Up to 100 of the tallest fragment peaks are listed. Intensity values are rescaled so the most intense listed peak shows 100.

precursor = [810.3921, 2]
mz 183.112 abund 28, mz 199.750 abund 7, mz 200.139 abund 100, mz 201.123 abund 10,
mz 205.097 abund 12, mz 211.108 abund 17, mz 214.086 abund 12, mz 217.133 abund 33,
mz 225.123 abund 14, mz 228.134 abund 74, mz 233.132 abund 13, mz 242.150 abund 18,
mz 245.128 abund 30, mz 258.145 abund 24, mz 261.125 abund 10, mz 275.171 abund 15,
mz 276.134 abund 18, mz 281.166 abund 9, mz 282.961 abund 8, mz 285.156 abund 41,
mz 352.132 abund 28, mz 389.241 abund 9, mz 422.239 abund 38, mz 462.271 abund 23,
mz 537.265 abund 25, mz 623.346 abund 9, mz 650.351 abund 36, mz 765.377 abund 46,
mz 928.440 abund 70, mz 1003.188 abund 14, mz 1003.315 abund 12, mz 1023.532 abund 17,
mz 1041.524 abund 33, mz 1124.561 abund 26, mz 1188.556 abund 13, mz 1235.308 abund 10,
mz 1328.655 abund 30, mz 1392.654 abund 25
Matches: {"NLGFM(ox)LYDLDFQK": 0.99}
Formula: C75H110N16O22S
Calculated monoisotopic mass: 1618.7701 Da
Error: -0.3 ppm
Explained intensity: 73%
Cleavages seen: 10 of 12
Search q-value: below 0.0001
Protein match: pre-crRNA processing endonuclease (CT1134, Q8KDC0)
Location: 194-206
Organism: Chlorobaculum tepidum
Neutral mass: 1618.770 Da
Order not fixed by the main ion series: N1-L2, Q12-K13
Fragment assignments:
ion	m/z
a2	200.139
int(GF)	205.097
b2-NH3	211.108
b2	228.134
int(M(ox)L-CO)	233.132
y2-NH3	258.145
int(M(ox)L)	261.125
y2	275.171
int(FQ)	276.134
b3	285.156
int(GFM(ox))	352.132
y3	422.239
y4	537.265
y5	650.351
y6	765.377
y7	928.440
y8	1041.524
y9-CH4SO	1124.561
y9	1188.556
y11-CH4SO	1328.655
y11	1392.654

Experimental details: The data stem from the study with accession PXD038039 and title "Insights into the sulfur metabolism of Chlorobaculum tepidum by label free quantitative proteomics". The sample under study is from Chlorobaculum tepidum TLS. Sample details: material: whole cell lysate; time: 40 hours post incubation. Enzyme used for proteolysis: trypsin. Note that fragmentation was by HCD.